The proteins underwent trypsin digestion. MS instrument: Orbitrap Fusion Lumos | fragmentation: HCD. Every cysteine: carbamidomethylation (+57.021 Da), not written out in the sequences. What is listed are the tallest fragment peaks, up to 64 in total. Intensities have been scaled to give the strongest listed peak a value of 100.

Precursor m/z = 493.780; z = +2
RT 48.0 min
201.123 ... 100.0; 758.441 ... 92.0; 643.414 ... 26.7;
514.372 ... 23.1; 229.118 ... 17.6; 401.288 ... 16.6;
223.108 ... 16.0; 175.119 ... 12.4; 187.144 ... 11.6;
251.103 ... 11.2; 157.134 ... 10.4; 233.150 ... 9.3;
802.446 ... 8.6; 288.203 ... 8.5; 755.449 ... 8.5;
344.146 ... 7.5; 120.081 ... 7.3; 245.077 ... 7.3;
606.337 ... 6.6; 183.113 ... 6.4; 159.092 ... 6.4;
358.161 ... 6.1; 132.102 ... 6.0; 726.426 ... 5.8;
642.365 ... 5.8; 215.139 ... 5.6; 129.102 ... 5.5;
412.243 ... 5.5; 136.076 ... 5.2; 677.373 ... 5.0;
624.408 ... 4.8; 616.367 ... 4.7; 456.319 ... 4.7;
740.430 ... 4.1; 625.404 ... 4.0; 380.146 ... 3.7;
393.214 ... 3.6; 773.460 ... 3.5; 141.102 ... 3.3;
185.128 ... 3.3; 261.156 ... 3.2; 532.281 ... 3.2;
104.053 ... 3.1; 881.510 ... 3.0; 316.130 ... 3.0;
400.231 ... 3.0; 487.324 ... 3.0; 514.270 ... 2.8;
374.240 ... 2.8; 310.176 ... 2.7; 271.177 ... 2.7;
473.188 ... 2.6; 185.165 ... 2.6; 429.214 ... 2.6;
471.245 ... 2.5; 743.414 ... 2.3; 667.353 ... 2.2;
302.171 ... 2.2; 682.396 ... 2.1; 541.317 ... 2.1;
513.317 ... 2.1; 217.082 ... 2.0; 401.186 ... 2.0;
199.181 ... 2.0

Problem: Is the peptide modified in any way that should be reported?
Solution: No modification to report.

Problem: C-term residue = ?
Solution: Arginine (R).

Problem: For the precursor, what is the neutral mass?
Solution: Mass (neutral) 985.545 Da, computed as (m/z − 1.00728) × 2.

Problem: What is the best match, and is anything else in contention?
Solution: DLDELLIR (99%)

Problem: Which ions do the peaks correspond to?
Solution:
y1	175.119
y2	288.203
y3	401.288
y4	514.372
y5	643.414
y6	758.441
b2	229.118
b3	344.146
b4	473.188
y2-NH3	271.177
y5-H2O	625.404
y6-H2O	740.430
a2	201.123
internal-DE-CO	217.082
internal-DE	245.077
internal-LDE	358.161
internal-LDEL	471.245

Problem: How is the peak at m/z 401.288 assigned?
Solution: You are looking at y3 at m/z 401.288, which corresponds to the last 3 residues (LIR), charge 1+.